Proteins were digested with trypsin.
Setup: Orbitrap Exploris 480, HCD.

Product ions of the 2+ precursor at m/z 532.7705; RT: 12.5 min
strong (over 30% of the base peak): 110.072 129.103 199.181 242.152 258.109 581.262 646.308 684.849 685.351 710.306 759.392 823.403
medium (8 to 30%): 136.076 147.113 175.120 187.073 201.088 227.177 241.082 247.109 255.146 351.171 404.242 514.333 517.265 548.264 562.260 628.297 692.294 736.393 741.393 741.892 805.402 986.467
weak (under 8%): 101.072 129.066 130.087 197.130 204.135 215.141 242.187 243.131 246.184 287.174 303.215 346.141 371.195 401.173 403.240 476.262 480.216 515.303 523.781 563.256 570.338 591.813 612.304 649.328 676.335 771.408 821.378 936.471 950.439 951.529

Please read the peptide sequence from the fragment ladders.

Neutral precursor mass: 1063.526 Da, from m/z 532.7705 at charge 2+.

y fragments, read from the C-terminus, starting with one water and one proton (19.018):
y1 147.113: +128.095 = K
y2 204.135: +57.022 = G
y3 351.171: +147.036 = M(+15.99)
y4 480.216: +129.045 = E
y5 581.262: +101.046 = T
y6 710.306: +129.044 = E
y8 936.471: +226.165 = a mass that would fit L/I + L/I
From the last y ion to the intact peptide (MH+): 128.06 = a gap consistent with Q, or A + G

Here is the b series, read from the N-terminus and starting from a proton (1.007):
b(n) 129.066: +128.059 = a gap consistent with Q, or A + G
b(n) 242.152: +113.086 = L/I

Joining the ladders at b 242.152 and y 710.306: 113.08 = L/I

From these steps alone: [128.059 Da]LLETEM(ox)GK. Any L could be I.

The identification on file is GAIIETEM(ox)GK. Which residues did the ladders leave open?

GA weighs 128.059, for the gap of 128.059.
Peptide mass: 1063.522 Da (calculated).

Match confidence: 99%
Fragment ions: 129.103 [y1-H2O], 710.306 [y6], 242.152 [b3], 581.262 [y5], 759.392 [y7-CH4SO], 646.308 [y6-CH4SO], 692.294 [y6-H2O], 147.113 [y1], 351.171 [y3], 517.265 [y5-CH4SO], 130.087 [y1-NH3], 480.216 [y4], 204.135 [y2], 129.066 [b2], 101.072 [a2], 563.256 [y5-H2O], 936.471 [y8], 287.174 [y3-CH4SO]